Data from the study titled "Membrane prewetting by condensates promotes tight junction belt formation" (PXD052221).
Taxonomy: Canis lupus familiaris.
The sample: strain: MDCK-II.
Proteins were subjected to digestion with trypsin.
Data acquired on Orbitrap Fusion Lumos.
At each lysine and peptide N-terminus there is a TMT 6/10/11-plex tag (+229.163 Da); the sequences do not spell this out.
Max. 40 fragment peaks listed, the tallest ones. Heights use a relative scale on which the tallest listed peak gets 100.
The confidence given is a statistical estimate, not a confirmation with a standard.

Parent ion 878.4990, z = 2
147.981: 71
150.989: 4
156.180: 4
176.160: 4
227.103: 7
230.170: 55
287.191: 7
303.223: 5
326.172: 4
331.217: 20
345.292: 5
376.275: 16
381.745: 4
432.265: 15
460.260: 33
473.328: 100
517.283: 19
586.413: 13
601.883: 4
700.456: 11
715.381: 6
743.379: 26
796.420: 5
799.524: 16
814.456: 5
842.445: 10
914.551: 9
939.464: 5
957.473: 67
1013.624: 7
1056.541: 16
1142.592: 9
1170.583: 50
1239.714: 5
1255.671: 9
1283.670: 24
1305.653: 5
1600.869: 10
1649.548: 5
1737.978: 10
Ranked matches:
1) TEGPEVDVNLPK (0.99)
Modified residues: only the fixed ones
Calculated monoisotopic mass: 1754.9820 Da
Error: +0.8 ppm
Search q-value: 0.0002
Neutral mass: 1754.983 Da
Order not shown by the fragments: P4-E5
Assignments: y2 = 473.33 | b7 = 957.47 | tag ion = 230.17 | b9 = 1170.58 | b2 = 460.26 | b5 = 743.38 | b10 = 1283.67 | b1 = 331.22 | b3 = 517.28 | y1 = 376.28 | b8 = 1056.54 | y5 = 799.52 | a2 = 432.27 | y3 = 586.41 | y4 = 700.46 | b6 = 842.45 | a9 = 1142.59 | a10 = 1255.67 | y6 = 914.55 | y7 = 1013.62 | int PE = 227.10 | a5 = 715.38 | y9 = 1239.71 | a6 = 814.46 | b7-H2O = 939.46 | a1 = 303.22 | int PEV = 326.17